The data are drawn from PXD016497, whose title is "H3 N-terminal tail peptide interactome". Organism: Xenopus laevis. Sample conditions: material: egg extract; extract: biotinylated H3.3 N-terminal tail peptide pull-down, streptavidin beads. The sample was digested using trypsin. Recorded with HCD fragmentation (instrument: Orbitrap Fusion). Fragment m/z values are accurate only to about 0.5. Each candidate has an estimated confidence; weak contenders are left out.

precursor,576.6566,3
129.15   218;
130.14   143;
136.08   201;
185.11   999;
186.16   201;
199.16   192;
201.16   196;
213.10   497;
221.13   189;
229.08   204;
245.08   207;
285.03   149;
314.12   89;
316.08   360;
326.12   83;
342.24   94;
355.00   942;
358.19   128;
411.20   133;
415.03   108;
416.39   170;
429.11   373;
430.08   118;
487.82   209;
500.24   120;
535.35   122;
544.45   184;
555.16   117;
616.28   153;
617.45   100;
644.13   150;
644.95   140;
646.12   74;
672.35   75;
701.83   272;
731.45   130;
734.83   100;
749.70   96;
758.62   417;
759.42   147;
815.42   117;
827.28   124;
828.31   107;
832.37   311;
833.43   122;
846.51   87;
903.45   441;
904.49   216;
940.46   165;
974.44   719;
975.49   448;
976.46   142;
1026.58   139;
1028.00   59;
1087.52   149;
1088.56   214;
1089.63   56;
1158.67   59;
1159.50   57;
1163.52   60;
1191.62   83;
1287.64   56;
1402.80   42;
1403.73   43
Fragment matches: 185.11 is a2 | 974.44 is y9 | 213.10 is b2 | 975.49 is y9+i | 903.45 is y8 | 758.62 is y14^2 | 832.37 is y7 | 701.83 is y13^2 | 129.15 is y1-H2O | 904.49 is y8+i | 487.82 is y9^2 | 221.13 is b4^2 | 544.45 is y10^2 | 416.39 is y3 | 616.28 is y5 | 644.13 is y12^2 | 1087.52 is y10 | 731.45 is y6 | 833.43 is y7+i | 535.35 is y10-H2O^2 | 815.42 is y7-NH3 or y15^2 | 734.83 is b14^2 | 326.12 is b3 | 1158.67 is y11 | 1287.64 is y12 | 1403.73 is y13+i | 1402.80 is y13
ID: VLIDEAIAATDAERIK (confidence 99%)
Mass error: +0.8 ppm
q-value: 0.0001
Source protein: Serine--tRNA ligase, cytoplasmic (sars1.S, A0A1L8H748)
Protein's organism: Xenopus laevis
Observed mass: 1726.948 Da
Residues the ladder does not order: V1-L2, A12-E13, I15-K16